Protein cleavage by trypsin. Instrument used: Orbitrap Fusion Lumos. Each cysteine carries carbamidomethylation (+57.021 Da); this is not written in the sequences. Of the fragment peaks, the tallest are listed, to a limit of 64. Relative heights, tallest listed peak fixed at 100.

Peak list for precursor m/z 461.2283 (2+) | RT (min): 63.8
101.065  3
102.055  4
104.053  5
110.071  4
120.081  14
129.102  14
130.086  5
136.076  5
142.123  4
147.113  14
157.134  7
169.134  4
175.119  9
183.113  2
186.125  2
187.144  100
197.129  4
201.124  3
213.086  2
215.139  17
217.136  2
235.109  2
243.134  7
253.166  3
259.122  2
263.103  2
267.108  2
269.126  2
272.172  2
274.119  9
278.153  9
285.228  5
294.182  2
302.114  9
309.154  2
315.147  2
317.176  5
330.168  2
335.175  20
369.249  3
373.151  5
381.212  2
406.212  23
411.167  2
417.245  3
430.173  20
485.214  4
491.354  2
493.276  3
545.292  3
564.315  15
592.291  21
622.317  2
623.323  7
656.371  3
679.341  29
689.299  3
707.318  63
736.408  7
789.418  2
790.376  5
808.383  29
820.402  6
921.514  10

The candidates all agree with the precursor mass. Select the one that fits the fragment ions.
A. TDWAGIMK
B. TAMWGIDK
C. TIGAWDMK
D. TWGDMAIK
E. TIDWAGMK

E = TIDWAGMK.

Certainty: 0.99
Matched peaks:
m/z 104.053: imm(M)
m/z 129.102: y(1)-H2O
m/z 130.086: y(1)-NH3
m/z 147.113: y(1)
m/z 187.144: a(2)
m/z 197.129: b(2)-H2O
m/z 215.139: b(2)
m/z 274.119: int DW-CO
m/z 278.153: y(2)
m/z 302.114: int DW
m/z 315.147: int WAG
m/z 330.168: b(3)
m/z 335.175: y(3)
m/z 373.151: int DWA
m/z 406.212: y(4)
m/z 430.173: int DWAG
m/z 592.291: y(5)
m/z 707.318: y(6)
m/z 820.402: y(7)
Likely co-fragmented peptide: IEDFLER, 2+, precursor 461.24. Ions: y(1) 175.119, b(2) 243.134, y(3) 417.245, y(4) 564.315, y(5) 679.341, y(6) 808.383